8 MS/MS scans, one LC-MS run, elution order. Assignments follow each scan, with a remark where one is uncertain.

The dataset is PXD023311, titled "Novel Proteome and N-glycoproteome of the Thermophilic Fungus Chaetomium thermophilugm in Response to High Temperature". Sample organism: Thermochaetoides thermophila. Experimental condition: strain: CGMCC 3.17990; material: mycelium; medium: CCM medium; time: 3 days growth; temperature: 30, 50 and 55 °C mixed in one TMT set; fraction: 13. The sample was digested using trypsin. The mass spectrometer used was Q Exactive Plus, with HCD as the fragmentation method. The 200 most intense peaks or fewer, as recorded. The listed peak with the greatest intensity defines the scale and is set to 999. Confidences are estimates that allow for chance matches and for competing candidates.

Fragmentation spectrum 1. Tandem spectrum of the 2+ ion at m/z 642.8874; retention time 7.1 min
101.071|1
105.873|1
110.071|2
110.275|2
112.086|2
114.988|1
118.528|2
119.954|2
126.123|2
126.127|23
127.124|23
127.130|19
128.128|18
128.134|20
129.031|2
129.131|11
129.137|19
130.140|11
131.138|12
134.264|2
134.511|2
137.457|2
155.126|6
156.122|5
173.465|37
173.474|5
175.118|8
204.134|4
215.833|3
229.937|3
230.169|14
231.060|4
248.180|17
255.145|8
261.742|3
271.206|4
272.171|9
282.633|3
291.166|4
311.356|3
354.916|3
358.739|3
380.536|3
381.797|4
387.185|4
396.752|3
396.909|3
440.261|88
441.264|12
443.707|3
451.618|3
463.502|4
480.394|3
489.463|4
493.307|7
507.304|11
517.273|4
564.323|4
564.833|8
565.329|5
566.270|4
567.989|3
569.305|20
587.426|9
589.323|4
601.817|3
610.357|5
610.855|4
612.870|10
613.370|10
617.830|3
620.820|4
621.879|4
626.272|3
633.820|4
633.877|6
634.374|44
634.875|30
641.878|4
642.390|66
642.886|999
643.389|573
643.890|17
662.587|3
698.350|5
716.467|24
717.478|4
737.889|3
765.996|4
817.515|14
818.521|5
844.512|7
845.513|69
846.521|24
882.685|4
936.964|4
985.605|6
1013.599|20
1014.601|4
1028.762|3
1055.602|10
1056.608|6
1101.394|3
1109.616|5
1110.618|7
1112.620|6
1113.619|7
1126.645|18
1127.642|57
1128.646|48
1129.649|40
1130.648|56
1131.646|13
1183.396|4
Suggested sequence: [TMT6plex]-K[TMT6plex]EEPAPR
Confidence: confident, 98%
Intensity explained: 77%
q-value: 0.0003
Taxon: Chaetomium thermophilum
Measured neutral mass: 1283.760 Da
Peak assignments: 112.086: imm. R-17, 126.123: reporter, 126.127: reporter, 127.124: reporter, 127.130: reporter, 128.128: reporter, 128.134: reporter, 129.131: reporter, 129.137: reporter, 130.140: reporter, 131.138: reporter, 175.118: y(1), 230.169: whole tag, 255.145: y(2)-17, 272.171: y(2), 440.261: y(4), 441.264: y(4) 13C, 507.304: b(5)(2+), 569.305: y(5), 587.426: b(1), 633.877: precursor-18(2+), 634.374: precursor-17(2+), 634.875: precursor-17(2+) 13C, 642.886: precursor(2+), 643.389: precursor(2+) 13C, 643.890: precursor(2+) 13C2, 698.350: y(6), 716.467: b(2), 817.515: a(3), 818.521: a(3) 13C, 845.513: b(3), 846.521: b(3) 13C, 985.605: a(5), 1013.599: b(5), 1014.601: b(5) 13C

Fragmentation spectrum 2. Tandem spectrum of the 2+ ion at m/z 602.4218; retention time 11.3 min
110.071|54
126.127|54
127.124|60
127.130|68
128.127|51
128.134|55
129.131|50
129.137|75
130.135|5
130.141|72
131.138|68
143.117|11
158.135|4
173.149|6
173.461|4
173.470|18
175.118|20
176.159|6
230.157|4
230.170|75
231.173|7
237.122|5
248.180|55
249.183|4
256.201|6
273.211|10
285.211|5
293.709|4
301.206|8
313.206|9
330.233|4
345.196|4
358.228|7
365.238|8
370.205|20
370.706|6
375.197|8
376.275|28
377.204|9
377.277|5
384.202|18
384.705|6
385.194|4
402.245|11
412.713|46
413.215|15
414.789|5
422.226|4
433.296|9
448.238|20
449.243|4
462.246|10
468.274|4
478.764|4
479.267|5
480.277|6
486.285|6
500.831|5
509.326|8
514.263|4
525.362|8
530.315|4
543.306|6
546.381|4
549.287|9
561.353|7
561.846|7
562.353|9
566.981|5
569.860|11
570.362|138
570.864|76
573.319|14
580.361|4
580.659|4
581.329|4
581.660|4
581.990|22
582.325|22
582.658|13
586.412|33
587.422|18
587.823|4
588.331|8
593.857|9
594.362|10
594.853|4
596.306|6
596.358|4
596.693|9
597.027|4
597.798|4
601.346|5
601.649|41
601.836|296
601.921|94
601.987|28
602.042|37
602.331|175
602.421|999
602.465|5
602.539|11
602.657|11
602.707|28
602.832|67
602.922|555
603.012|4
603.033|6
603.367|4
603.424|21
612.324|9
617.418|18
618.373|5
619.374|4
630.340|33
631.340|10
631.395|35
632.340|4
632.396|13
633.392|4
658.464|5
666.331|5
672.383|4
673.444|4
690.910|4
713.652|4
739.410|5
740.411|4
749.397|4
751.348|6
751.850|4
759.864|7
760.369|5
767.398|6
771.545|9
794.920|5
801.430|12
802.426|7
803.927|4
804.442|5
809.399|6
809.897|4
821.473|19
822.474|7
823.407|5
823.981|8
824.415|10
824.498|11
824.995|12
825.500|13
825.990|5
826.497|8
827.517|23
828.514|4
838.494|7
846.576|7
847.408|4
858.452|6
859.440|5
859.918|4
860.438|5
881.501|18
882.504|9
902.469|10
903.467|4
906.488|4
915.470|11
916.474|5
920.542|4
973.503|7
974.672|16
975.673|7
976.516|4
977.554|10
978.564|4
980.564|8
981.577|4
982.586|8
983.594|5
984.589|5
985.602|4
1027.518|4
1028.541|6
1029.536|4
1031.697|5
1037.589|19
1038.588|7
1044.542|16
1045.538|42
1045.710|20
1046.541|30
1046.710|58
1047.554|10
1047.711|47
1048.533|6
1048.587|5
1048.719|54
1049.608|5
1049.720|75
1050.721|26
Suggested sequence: not identified
Measured neutral mass: 1202.829 Da
Part of the spectrum fits: [TMT6plex]-AGSQVEGGLR, charge 2, m/z 601.84; its peaks: 175.118: y(1), 358.228: b(2), 402.245: y(4), 573.319: b(4), 672.383: b(5), 801.430: b(6), 858.452: b(7), 902.469: y(9), 915.470: b(8)

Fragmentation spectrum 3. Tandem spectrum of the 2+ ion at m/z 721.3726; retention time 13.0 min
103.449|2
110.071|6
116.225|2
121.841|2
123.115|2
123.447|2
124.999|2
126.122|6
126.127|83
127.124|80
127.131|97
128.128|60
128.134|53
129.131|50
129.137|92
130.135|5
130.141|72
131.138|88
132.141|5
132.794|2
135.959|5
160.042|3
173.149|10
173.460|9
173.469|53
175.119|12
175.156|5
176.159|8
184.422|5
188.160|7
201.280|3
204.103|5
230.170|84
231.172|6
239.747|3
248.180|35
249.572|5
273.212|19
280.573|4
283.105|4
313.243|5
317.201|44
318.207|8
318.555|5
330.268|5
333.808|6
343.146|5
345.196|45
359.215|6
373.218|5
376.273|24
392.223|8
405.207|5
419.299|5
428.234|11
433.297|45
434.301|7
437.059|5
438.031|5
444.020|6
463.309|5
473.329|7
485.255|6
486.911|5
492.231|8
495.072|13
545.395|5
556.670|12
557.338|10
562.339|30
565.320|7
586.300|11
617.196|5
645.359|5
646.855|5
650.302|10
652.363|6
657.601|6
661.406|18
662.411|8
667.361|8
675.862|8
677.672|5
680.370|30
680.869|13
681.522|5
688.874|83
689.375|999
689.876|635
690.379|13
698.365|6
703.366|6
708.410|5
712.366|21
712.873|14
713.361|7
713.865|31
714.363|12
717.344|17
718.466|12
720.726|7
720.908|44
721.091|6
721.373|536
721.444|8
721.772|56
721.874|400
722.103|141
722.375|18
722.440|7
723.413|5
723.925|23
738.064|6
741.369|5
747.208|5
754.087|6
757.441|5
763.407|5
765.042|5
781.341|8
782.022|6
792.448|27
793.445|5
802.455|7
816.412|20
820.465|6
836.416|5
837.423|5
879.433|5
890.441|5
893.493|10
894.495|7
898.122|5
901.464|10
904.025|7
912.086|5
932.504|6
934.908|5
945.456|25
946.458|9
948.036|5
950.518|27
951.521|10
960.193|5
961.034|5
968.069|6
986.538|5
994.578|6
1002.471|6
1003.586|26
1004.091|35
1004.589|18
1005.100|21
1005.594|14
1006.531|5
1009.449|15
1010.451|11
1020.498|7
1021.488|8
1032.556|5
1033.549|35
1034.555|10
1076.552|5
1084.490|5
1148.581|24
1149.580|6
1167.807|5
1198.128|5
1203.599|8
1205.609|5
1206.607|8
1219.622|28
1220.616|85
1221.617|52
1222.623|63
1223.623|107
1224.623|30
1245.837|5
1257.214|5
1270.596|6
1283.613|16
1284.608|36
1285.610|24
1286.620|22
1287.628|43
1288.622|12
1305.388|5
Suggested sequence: [TMT6plex]-DM[Oxidation]GTMVEGK[TMT6plex]
Confidence: probable, 90%
Intensity explained: 69%
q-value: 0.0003
Taxon: Chaetomium thermophilum
Measured neutral mass: 1440.731 Da
Peak assignments: 126.122: reporter, 126.127: reporter, 127.124: reporter, 127.131: reporter, 128.128: reporter, 128.134: reporter, 129.131: reporter, 129.137: reporter, 130.135: reporter, 130.141: reporter, 131.138: reporter, 132.141: reporter 13C, 230.170: whole tag, 231.172: whole tag 13C, 317.201: a(1), 318.207: a(1) 13C, 345.196: b(1), 376.273: y(1), 428.234: b(2)-64, 433.297: y(2), 434.301: y(2) 13C, 485.255: b(3)-64, 492.231: b(2), 562.339: y(3), 586.300: b(4)-64, 650.302: b(4), 661.406: y(4), 662.411: y(4) 13C, 689.375: precursor-64(2+), 689.876: precursor-64(2+) 13C, 690.379: precursor-64(2+) 13C2, 712.366: precursor-18(2+), 712.873: precursor-18(2+) 13C, 717.344: b(5)-64, 721.373: precursor(2+), 721.874: precursor(2+) 13C, 722.375: precursor(2+) 13C2, 781.341: b(5), 792.448: y(5), 793.445: y(5) 13C, 816.412: b(6)-64, 893.493: y(6), 894.495: y(6) 13C, 932.504: y(7)-18, 945.456: b(7)-64, 946.458: b(7)-64 13C, 950.518: y(7), 951.521: y(7) 13C, 1002.471: b(8)-64, 1009.449: b(7), 1010.451: b(7) 13C, 1033.549: y(8)-64, 1034.555: y(8)-64 13C

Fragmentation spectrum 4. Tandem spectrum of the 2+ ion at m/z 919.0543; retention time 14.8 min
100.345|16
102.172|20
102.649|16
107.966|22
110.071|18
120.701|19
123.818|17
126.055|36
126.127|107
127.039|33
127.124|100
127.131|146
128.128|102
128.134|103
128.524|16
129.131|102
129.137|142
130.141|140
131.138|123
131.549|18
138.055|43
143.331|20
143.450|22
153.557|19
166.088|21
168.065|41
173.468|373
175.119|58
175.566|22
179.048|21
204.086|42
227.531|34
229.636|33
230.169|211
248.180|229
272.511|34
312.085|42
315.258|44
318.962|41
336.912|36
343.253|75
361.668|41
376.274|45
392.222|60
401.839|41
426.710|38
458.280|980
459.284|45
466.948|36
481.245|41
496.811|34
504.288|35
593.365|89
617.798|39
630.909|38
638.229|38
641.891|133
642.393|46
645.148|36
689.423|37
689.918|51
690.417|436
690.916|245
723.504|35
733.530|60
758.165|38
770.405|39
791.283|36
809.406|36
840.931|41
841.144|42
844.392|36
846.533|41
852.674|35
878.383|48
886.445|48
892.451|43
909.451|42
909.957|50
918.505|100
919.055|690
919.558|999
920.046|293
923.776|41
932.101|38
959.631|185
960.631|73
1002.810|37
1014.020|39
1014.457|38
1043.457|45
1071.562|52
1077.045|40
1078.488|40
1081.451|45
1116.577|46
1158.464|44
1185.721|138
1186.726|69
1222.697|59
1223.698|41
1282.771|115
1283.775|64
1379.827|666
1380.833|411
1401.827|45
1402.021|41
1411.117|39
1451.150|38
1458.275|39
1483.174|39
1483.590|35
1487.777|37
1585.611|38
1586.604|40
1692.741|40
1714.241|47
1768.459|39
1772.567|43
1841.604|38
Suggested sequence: [TMT6plex]-IDPPPEPEK[TMT6plex]K[TMT6plex]
Confidence: confident, 99%
Intensity explained: 62%
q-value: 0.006
Taxon: Chaetomium thermophilum
Measured neutral mass: 1836.094 Da
Peak assignments: 126.127: reporter, 127.124: reporter, 127.131: reporter, 128.128: reporter, 128.134: reporter, 129.131: reporter, 129.137: reporter, 130.141: reporter, 131.138: reporter, 230.169: whole tag, 315.258: a(1), 343.253: b(1), 376.274: y(1), 458.280: b(2), 459.284: b(2) 13C, 593.365: y(6)(2+), 641.891: y(7)(2+), 642.393: y(7)(2+) 13C, 690.417: y(8)(2+), 690.916: y(8)(2+) 13C, 733.530: y(2), 919.055: precursor(2+), 919.558: precursor(2+) 13C, 959.631: y(4), 960.631: y(4) 13C, 1185.721: y(6), 1186.726: y(6) 13C, 1282.771: y(7), 1283.775: y(7) 13C, 1379.827: y(8), 1380.833: y(8) 13C

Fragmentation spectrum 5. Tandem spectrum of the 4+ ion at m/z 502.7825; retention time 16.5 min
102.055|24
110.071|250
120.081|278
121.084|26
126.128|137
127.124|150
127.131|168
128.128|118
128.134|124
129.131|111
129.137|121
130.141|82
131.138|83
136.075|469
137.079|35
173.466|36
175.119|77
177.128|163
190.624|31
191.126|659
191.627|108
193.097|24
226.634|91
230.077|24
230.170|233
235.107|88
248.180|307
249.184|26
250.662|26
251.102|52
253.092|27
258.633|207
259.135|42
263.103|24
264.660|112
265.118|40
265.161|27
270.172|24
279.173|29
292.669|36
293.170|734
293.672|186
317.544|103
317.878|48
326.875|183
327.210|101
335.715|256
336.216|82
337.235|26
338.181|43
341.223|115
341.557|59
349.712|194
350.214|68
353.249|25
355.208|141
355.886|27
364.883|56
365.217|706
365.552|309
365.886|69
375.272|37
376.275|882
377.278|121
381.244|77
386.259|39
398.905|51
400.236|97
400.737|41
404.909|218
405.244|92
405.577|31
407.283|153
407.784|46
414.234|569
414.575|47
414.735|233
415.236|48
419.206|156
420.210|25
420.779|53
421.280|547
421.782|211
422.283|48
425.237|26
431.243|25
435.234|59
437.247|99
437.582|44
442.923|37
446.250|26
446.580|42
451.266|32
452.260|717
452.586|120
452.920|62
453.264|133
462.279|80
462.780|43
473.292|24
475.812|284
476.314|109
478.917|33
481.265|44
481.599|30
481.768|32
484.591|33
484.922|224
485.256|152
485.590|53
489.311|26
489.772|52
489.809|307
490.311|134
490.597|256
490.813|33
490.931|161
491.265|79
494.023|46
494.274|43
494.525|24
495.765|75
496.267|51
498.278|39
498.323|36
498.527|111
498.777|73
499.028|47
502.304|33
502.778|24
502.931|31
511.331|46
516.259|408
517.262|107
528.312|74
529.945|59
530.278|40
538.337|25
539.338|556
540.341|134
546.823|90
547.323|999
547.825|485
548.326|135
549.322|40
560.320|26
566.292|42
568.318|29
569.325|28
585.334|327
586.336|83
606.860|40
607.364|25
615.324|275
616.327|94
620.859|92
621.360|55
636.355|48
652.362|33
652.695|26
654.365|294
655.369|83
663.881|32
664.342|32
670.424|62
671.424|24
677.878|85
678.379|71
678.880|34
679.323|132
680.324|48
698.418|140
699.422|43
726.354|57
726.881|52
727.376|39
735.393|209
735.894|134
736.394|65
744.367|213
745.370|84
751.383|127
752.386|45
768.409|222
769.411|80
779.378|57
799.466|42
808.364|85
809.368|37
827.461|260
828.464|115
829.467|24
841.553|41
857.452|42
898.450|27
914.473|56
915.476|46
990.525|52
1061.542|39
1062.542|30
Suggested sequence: none found
Measured neutral mass: 2007.101 Da

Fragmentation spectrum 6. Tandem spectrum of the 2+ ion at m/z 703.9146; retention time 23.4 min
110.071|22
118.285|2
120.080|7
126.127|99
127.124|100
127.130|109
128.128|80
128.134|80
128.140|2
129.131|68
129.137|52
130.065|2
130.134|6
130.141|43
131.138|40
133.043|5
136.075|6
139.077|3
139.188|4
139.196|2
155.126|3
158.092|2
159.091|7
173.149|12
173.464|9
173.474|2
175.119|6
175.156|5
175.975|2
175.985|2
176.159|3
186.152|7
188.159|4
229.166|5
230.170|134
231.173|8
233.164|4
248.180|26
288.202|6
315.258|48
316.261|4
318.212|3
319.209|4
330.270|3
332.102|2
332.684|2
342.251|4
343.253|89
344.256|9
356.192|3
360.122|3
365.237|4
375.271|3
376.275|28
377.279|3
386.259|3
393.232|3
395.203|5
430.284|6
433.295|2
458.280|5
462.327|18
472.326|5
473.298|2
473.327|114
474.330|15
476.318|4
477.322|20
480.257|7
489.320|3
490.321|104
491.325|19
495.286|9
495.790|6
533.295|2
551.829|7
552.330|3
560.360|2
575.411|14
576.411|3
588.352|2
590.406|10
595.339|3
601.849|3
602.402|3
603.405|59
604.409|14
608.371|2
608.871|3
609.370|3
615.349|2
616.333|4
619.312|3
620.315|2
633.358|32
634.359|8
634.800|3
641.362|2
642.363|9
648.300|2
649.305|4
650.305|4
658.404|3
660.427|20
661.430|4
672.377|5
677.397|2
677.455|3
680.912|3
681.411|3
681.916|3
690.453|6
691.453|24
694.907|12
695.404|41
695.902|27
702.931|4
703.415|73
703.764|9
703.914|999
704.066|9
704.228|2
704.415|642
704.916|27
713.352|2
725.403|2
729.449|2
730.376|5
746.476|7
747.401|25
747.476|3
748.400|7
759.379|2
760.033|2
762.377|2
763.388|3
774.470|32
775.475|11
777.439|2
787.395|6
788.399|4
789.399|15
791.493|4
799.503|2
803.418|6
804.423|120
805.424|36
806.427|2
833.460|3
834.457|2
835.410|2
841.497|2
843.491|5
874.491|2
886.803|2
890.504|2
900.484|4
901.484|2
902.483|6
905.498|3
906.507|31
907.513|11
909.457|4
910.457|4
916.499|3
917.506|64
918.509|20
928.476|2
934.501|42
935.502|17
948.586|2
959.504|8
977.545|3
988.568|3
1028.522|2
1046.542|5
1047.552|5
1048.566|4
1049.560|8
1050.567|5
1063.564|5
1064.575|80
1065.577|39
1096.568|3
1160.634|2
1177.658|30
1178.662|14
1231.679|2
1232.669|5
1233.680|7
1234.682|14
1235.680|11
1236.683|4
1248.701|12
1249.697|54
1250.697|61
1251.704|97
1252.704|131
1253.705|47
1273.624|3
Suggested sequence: [TMT6plex]-LFIGNC[Carbamidomethyl]PK[TMT6plex]
Confidence: confident, 99%
Intensity explained: 77%
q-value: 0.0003
Taxon: Chaetomium thermophilum
Measured neutral mass: 1405.815 Da
Peak assignments: 120.080: imm. F, 126.127: reporter, 127.124: reporter, 127.130: reporter, 128.128: reporter, 128.134: reporter, 128.140: reporter, 129.131: reporter, 129.137: reporter, 130.134: reporter, 130.141: reporter, 131.138: reporter, 133.043: imm. C(cam), 230.170: whole tag, 231.173: whole tag 13C, 315.258: a(1), 316.261: a(1) 13C, 332.102: internal GNC[Carbamidomethyl], 343.253: b(1), 344.256: b(1) 13C, 376.275: y(1), 377.279: y(1) 13C, 462.327: a(2), 473.327: y(2), 474.330: y(2) 13C, 490.321: b(2), 491.325: b(2) 13C, 575.411: a(3), 576.411: a(3) 13C, 603.405: b(3), 604.409: b(3) 13C, 615.349: y(3)-18, 616.333: y(3)-17, 633.358: y(3), 634.359: y(3) 13C, 660.427: b(4), 661.430: b(4) 13C, 694.907: precursor-18(2+), 695.404: precursor-17(2+), 695.902: precursor-17(2+) 13C, 703.914: precursor(2+), 704.415: precursor(2+) 13C, 704.916: precursor(2+) 13C2, 730.376: y(4)-17, 746.476: a(5), 747.401: y(4), 747.476: a(5) 13C, 748.400: y(4) 13C, 774.470: b(5), 775.475: b(5) 13C, 787.395: y(5)-17, 788.399: y(5)-17 13C, 804.423: y(5), 805.424: y(5) 13C, 806.427: y(5) 13C2, 900.484: y(6)-17, 901.484: y(6)-17 13C, 906.507: a(6), 907.513: a(6) 13C, 917.506: y(6), 918.509: y(6) 13C, 934.501: b(6), 935.502: b(6) 13C, 1064.575: y(7), 1065.577: y(7) 13C

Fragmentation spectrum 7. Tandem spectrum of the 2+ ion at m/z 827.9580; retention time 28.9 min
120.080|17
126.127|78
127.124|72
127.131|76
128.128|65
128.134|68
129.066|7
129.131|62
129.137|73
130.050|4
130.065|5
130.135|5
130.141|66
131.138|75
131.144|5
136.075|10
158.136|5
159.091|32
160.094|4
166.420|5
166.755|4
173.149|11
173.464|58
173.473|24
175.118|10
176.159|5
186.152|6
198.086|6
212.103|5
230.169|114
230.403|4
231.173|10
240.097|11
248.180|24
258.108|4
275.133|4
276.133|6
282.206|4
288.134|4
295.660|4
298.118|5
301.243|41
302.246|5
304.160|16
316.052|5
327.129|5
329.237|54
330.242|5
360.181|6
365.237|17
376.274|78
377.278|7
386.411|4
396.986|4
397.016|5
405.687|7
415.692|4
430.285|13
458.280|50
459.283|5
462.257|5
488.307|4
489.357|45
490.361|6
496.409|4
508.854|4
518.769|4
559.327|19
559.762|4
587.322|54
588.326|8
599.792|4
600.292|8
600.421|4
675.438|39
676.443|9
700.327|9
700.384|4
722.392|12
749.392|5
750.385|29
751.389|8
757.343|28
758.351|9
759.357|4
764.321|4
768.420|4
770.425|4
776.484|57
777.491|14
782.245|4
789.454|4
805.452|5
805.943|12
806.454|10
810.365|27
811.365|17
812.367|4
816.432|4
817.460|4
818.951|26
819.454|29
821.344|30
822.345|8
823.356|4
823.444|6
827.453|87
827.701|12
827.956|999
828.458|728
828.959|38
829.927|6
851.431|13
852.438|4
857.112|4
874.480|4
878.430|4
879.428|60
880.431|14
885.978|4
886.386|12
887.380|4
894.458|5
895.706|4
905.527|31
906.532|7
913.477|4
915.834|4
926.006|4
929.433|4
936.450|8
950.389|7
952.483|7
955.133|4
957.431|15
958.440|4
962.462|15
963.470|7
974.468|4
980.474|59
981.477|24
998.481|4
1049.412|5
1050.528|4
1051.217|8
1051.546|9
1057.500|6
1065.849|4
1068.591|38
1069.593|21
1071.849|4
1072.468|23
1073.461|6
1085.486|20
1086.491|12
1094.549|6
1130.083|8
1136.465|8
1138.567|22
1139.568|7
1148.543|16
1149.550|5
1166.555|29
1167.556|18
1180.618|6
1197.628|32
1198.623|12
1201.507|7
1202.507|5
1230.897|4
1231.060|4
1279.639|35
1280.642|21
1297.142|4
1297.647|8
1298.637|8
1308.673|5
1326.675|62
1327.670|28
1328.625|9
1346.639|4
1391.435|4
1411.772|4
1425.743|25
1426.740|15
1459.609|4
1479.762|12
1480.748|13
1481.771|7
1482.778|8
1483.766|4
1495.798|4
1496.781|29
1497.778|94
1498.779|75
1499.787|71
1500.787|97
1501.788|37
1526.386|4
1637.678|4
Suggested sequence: [TMT6plex]-VEEYETWLK[TMT6plex]
Confidence: confident, 99%
Intensity explained: 72%
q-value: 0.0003
Taxon: Chaetomium thermophilum
Measured neutral mass: 1653.901 Da
Peak assignments: 126.127: reporter, 127.124: reporter, 127.131: reporter, 128.128: reporter, 128.134: reporter, 129.131: reporter, 129.137: reporter, 130.135: reporter, 130.141: reporter, 131.138: reporter, 131.144: reporter, 136.075: imm. Y, 159.091: imm. W, 160.094: imm. W 13C, 230.169: whole tag, 231.173: whole tag 13C, 288.134: internal TW, 301.243: a(1), 302.246: a(1) 13C, 329.237: b(1), 330.242: b(1) 13C, 376.274: y(1), 377.278: y(1) 13C, 430.285: a(2), 458.280: b(2), 459.283: b(2) 13C, 489.357: y(2), 490.361: y(2) 13C, 559.327: a(3), 587.322: b(3), 588.326: b(3) 13C, 675.438: y(3), 676.443: y(3) 13C, 722.392: a(4), 750.385: b(4), 751.389: b(4) 13C, 776.484: y(4), 777.491: y(4) 13C, 818.951: precursor-18(2+), 819.454: precursor-18(2+) 13C, 827.956: precursor(2+), 828.458: precursor(2+) 13C, 828.959: precursor(2+) 13C2, 851.431: a(5), 852.438: a(5) 13C, 879.428: b(5), 880.431: b(5) 13C, 905.527: y(5), 906.532: y(5) 13C, 952.483: a(6), 962.462: b(6)-18, 963.470: b(6)-18 13C, 980.474: b(6), 981.477: b(6) 13C, 1068.591: y(6), 1069.593: y(6) 13C, 1148.543: b(7)-18, 1149.550: b(7)-18 13C, 1166.555: b(7), 1167.556: b(7) 13C, 1197.628: y(7), 1198.623: y(7) 13C, 1279.639: b(8), 1280.642: b(8) 13C, 1308.673: y(8)-18, 1326.675: y(8), 1327.670: y(8) 13C

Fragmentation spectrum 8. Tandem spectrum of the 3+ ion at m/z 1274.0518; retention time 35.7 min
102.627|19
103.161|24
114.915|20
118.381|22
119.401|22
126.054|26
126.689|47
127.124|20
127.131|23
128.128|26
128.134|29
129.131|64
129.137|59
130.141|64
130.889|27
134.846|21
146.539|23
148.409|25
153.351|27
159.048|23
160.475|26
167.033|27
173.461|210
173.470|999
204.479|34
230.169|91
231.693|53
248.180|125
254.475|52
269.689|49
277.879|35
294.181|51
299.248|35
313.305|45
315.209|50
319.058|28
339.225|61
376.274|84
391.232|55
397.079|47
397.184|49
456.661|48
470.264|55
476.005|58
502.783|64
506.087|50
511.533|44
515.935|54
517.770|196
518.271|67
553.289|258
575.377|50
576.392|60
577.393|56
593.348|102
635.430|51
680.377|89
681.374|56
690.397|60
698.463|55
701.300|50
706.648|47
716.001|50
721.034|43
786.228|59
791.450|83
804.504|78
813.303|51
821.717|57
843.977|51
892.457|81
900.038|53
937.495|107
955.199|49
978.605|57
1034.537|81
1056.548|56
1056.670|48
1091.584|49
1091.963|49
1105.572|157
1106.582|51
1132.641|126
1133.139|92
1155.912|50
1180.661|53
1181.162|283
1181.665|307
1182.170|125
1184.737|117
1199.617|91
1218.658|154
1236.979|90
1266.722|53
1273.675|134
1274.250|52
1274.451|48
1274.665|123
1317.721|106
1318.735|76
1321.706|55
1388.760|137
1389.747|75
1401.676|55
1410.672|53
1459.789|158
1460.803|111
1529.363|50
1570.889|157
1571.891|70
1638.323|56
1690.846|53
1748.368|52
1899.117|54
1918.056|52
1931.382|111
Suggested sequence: [TMT6plex]-LYSSPDAAALVAAPPPVWLTPDSSPAIVLDTVK[TMT6plex]
Confidence: probable, 90%
Intensity explained: 37%
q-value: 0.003
Taxon: Chaetomium thermophilum
Measured neutral mass: 3819.134 Da
Peak assignments: 127.124: reporter, 127.131: reporter, 128.128: reporter, 128.134: reporter, 129.131: reporter, 129.137: reporter, 130.141: reporter, 230.169: whole tag, 294.181: internal PPV, 376.274: y(1), 391.232: internal PPPV, 576.392: y(3), 593.348: b(3), 680.377: b(4), 681.374: b(4) 13C, 690.397: internal PPPVWL, 804.504: y(5), 892.457: b(6), 1034.537: b(8), 1105.572: b(9), 1106.582: b(9) 13C, 1132.641: y(19)(2+), 1133.139: y(19)(2+) 13C, 1181.162: y(20)(2+), 1181.665: y(20)(2+) 13C, 1182.170: y(20)(2+) 13C2, 1184.737: y(9), 1218.658: b(10), 1317.721: b(11), 1318.735: b(11) 13C, 1388.760: b(12), 1459.789: b(13), 1460.803: b(13) 13C, 1570.889: y(13), 1571.891: y(13) 13C